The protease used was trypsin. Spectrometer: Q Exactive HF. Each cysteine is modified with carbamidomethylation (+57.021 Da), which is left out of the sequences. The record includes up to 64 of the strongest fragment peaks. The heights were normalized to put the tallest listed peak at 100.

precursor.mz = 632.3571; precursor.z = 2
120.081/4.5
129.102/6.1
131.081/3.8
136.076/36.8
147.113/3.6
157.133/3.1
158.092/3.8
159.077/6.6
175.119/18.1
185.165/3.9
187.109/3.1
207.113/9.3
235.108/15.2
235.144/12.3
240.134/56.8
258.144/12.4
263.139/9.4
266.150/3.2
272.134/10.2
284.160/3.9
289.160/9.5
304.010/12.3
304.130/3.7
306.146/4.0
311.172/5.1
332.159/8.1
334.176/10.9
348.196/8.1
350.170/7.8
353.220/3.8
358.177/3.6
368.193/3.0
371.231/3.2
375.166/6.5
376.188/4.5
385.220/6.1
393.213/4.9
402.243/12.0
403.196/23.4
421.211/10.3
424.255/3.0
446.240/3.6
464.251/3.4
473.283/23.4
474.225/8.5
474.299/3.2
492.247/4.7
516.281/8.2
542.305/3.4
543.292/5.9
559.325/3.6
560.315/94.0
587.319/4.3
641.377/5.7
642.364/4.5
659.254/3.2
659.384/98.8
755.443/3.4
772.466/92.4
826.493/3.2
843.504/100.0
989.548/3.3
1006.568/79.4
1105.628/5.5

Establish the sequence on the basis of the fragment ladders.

Converting the precursor at m/z 632.3571 (2+) to neutral mass gives 1262.700 Da.

y ladder (C-terminus first), start = water + proton (19.018):
y1 175.119: +156.101 = R
y2 289.160: +114.041 = N
y3 402.243: +113.083 = L/I
y4 473.283: +71.040 = A
y5 560.315: +87.032 = S
y6 659.384: +99.069 = V
y7 772.466: +113.082 = L/I
y8 843.504: +71.038 = A
y9 1006.568: +163.064 = Y
y10 1105.628: +99.060 = V
From: last y ion; to: whole peptide (MH+); difference: 158.08 = a gap consistent with A + S, or G + T

b-ion series, N-terminus onward, starting at 1.007 (a proton):
b2 159.077: +158.070 = a gap consistent with A + S, or G + T
b3 258.144: +99.067 = V
b4 421.211: +163.067 = Y
b5 492.247: +71.036 = A

These steps get as far as [gap 158.070]VYALVSALNR, leaving the gaps open. L stands for leucine or isoleucine, which have the same mass.

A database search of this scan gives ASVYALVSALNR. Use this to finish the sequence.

158.070 = AS (calculated 158.069)
Total: 1262.698 Da calculated, 1262.700 Da from the precursor.

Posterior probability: 0.99
Peak identities: y8 843.50, y6 659.38, y5 560.32, y7 772.47, y9 1006.57, b3-H2O 240.13, Imm-Y 136.08, y4 473.28, b4-H2O 403.20, y1 175.12, int. YA 235.11, b3 258.14, int. VY-CO 235.14, y3 402.24, int. VYA 334.18, b4 421.21, y2-NH3 272.13, y2 289.16, int. VY 263.14, int. YA-CO 207.11, int. SVY-H2O 332.16, int. SVY 350.17, b2 159.08, y3-NH3 385.22, y5-NH3 543.29, y6-H2O 641.38, y10 1105.63, a4 393.21, b5 492.25, b6-H2O 587.32, a2 131.08, y1-NH3 158.09, a5 464.25, y7-NH3 755.44, y5-H2O 542.31, y9-NH3 989.55, int. ALVS 371.23, int. SV 187.11